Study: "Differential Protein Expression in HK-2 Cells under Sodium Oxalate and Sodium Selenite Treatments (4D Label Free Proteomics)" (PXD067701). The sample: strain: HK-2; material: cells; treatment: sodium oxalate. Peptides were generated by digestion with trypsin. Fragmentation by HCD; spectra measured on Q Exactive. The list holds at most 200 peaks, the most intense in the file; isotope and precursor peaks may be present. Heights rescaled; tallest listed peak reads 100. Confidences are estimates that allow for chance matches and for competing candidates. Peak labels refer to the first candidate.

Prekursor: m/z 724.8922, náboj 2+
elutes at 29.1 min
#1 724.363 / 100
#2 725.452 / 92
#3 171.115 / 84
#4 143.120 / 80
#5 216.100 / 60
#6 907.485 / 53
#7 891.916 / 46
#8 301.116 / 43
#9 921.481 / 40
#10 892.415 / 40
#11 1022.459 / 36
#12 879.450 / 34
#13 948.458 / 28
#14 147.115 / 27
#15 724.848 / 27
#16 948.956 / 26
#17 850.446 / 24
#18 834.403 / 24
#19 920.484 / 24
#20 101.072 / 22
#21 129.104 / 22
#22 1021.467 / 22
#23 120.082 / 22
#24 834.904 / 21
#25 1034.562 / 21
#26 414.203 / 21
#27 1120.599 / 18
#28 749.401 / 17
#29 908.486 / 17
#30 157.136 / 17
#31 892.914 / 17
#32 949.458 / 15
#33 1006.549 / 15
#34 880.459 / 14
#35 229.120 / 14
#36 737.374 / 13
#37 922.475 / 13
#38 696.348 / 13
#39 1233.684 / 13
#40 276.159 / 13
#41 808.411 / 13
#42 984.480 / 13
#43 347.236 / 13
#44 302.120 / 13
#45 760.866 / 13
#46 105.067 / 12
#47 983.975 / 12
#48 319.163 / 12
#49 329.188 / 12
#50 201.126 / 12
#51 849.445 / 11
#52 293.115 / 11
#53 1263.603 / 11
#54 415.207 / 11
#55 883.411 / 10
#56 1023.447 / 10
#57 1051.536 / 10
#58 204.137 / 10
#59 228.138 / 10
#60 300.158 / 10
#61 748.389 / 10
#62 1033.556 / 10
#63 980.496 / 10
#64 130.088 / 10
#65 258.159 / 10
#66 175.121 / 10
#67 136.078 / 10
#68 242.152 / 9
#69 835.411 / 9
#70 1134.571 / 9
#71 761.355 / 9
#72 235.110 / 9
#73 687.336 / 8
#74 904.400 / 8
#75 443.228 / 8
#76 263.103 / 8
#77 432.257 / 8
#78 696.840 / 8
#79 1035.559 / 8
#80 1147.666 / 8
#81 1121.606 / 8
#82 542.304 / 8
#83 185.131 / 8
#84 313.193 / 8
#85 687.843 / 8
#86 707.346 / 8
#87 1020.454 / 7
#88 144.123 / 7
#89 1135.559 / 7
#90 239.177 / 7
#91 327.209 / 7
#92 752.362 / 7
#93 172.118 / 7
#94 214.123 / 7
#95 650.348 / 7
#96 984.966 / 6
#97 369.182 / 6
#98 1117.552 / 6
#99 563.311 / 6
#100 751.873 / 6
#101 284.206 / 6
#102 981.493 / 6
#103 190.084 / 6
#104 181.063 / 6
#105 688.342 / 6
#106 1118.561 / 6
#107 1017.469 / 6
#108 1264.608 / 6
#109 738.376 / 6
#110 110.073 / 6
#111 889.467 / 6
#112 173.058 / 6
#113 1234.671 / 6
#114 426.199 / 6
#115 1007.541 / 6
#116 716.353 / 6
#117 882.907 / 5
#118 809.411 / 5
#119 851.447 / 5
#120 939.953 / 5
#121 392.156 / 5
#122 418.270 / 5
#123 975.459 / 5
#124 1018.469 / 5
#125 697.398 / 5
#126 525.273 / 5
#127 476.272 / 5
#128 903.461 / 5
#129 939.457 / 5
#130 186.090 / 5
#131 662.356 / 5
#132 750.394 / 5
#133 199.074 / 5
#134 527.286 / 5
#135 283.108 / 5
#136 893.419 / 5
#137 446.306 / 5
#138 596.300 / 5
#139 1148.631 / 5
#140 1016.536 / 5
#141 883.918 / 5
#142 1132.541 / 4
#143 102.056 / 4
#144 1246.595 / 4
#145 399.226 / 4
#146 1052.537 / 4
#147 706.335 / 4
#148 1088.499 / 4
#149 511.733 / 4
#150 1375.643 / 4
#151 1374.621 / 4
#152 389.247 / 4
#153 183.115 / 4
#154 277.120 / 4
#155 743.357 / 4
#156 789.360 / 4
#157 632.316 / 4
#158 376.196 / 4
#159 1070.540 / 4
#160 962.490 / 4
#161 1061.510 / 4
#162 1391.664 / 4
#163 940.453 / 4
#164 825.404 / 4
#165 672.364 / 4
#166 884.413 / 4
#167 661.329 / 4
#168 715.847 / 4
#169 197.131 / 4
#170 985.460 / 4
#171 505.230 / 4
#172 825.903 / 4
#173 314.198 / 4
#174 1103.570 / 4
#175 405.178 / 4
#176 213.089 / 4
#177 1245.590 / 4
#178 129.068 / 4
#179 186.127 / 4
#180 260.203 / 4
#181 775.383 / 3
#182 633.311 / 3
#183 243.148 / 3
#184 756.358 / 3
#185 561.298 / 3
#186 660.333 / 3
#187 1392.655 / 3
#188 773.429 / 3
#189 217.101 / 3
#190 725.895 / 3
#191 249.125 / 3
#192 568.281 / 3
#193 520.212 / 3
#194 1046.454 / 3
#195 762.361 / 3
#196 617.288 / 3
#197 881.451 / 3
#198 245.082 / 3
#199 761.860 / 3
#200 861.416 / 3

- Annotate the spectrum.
  101.072: Q immonium, 129.104: y1-18, 130.088: y1-17, 147.115: y1, 199.074: b2-17, 216.100: b2, 260.203: y2, 327.209: int LNV, 329.188: b3, 347.236: y3, 426.199: b4-17, 443.228: b4, 446.306: y4, 525.273: b5-17, 542.304: b5, 672.364: y13-18^2, 749.401: y7, 850.446: y8, 851.447: y8 iso1, 889.467: y9-18, 907.485: y9, 908.486: y9 iso1, 1006.549: y10, 1103.570: y11-17, 1120.599: y11, 1121.606: y11 iso1, 1233.684: y12

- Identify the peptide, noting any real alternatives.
  SQLNVGTSTDVSLK
Confidence in the match: high

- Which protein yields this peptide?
  Filamin-C (FLNC, Q14315), residues 1955 to 1968.

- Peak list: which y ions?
  y1, y2, y3, y4, y7, y8, y9, y10, y11 and y12.

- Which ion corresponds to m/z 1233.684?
  Peak m/z 1233.684 -> y12: the last 12 residues (LNVGTSTDVSLK), charge 1+.